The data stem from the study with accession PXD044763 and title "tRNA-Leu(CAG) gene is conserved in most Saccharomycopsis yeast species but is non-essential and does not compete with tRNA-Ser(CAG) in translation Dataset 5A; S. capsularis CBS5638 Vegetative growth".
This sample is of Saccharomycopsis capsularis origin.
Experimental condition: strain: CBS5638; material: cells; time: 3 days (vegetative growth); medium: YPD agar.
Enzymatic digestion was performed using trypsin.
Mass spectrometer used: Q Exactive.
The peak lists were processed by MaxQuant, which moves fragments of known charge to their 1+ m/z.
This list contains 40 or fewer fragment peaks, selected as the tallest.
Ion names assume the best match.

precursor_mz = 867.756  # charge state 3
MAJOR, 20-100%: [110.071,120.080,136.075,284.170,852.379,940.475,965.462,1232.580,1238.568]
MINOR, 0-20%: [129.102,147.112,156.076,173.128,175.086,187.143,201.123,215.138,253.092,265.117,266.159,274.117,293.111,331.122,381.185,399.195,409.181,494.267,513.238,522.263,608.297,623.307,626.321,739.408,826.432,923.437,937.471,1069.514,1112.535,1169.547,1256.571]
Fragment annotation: -
Top hit: no reliable match